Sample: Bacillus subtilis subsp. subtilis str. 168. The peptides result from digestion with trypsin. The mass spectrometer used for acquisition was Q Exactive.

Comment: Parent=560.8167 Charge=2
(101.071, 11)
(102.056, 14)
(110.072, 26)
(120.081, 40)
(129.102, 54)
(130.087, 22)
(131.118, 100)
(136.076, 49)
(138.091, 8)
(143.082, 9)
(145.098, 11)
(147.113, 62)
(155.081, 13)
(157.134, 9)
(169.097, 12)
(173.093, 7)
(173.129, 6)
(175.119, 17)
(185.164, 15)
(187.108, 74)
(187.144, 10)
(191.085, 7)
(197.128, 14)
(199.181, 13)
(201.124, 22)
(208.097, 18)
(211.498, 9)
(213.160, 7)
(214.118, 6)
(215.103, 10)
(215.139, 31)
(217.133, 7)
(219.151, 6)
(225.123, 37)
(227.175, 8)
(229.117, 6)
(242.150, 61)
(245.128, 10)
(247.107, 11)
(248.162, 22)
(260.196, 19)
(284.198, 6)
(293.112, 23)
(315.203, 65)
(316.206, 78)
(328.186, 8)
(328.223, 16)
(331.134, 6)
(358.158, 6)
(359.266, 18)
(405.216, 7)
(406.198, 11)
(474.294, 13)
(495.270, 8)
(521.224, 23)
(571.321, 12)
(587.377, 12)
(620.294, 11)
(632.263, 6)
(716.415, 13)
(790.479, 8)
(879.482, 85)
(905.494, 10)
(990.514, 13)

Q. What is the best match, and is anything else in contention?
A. LQYELDVIK
Conf.: 99%

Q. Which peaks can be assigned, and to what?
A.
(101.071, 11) imm Q
(102.056, 14) imm E
(110.072, 26) unknown
(120.081, 40) unknown
(129.102, 54) y1-H2O
(130.087, 22) y1-NH3
(131.118, 100) unknown
(136.076, 49) imm Y
(138.091, 8) unknown
(143.082, 9) unknown
(145.098, 11) unknown
(147.113, 62) y1
(155.081, 13) unknown
(157.134, 9) unknown
(169.097, 12) unknown
(173.093, 7) unknown
(173.129, 6) unknown
(175.119, 17) unknown
(185.164, 15) unknown
(187.108, 74) unknown
(187.144, 10) unknown
(191.085, 7) unknown
(197.128, 14) unknown
(199.181, 13) unknown
(201.124, 22) unknown
(208.097, 18) unknown
(211.498, 9) unknown
(213.160, 7) unknown
(214.118, 6) unknown
(215.103, 10) unknown
(215.139, 31) unknown
(217.133, 7) unknown
(219.151, 6) unknown
(225.123, 37) b2-NH3
(227.175, 8) unknown
(229.117, 6) unknown
(242.150, 61) b2
(245.128, 10) unknown
(247.107, 11) unknown
(248.162, 22) unknown
(260.196, 19) y2
(284.198, 6) unknown
(293.112, 23) unknown
(315.203, 65) unknown
(316.206, 78) unknown
(328.186, 8) internal LDV
(328.223, 16) unknown
(331.134, 6) unknown
(358.158, 6) internal ELD
(359.266, 18) y3
(405.216, 7) b3
(406.198, 11) internal YEL
(474.294, 13) y4
(495.270, 8) y8-H2O++
(521.224, 23) internal YELD
(571.321, 12) unknown
(587.377, 12) y5
(620.294, 11) unknown
(632.263, 6) unknown
(716.415, 13) y6
(790.479, 8) unknown
(879.482, 85) y7
(905.494, 10) unknown
(990.514, 13) y8-NH3